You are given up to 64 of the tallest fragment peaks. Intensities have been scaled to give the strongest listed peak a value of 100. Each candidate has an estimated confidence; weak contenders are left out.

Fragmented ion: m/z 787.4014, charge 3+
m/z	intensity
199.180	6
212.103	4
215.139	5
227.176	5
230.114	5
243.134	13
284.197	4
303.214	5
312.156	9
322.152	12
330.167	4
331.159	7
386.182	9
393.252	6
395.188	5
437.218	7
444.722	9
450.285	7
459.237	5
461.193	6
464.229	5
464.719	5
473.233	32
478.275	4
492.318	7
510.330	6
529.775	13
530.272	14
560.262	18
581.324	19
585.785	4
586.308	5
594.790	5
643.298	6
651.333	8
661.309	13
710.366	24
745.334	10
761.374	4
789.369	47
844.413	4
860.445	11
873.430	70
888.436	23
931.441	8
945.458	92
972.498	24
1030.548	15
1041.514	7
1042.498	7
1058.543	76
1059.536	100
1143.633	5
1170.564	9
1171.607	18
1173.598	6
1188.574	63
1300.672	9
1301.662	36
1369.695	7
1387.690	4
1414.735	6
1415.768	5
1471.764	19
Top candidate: RGSC(+57.02)VTQVGLLESVYEMFRK isolated at M+1
Match probability: 90%
Mods: carbamidomethylation on C4 | Matched intensity: 91% | Cleavages seen: 15 of 19 | Protein: DNA-dependent protein kinase catalytic subunit (PRKDC, P78527) | Taxon: Homo sapiens | Observed mass: 2359.182 Da (M+1 peak) | Order not fixed by the main ion series: R1-C4, R19-K20
Peak assignments:
  199.180 internal-LL-CO
  212.103 internal-TQ-H2O
  215.139 internal-LE-CO
  227.176 internal-LL
  230.114 internal-TQ
  243.134 internal-LE
  284.197 internal-GLL
  303.214 y2
  312.156 internal-LES-H2O
  322.152 b6-H2O 2+
  330.167 internal-LES
  331.159 b6 2+
  386.182 b7-H2O 2+
  395.188 b7 2+
  437.218 y6 2+
  444.722 b8 2+
  450.285 y3
  461.193 b4
  464.229 b9-H2O 2+
  464.719 b9-NH3 2+
  473.233 b9 2+
  529.775 b10 2+
  530.272 y8 2+
  560.262 b5
  581.324 y4
  585.785 y9-H2O 2+
  594.790 y9 2+
  643.298 b6-H2O
  651.333 y10 2+
  661.309 b6
  710.366 y5
  761.374 a7
  789.369 b7
  860.445 a8
  873.430 y6
  888.436 b8
  945.458 b9
  972.498 y7
  1030.548 a10
  1041.514 b10-NH3
  1042.498 y8-NH3
  1058.543 b10
  1059.536 y8
  1170.564 y9-H2O
  1188.574 y9
  1300.672 b12
  1301.662 y10
  1369.695 b13-H2O
  1387.690 b13
  1414.735 y11
  1471.764 y12

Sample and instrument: Organism: Homo sapiens. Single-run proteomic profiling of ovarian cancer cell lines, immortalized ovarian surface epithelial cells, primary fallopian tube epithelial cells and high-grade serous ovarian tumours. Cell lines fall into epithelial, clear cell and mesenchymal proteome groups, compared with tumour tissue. Experimental condition: material: high-grade serous ovarian tumour tissue; clinical group: high-grade serous ovarian cancer. Proteins were digested with trypsin. Fragmentation mode: HCD.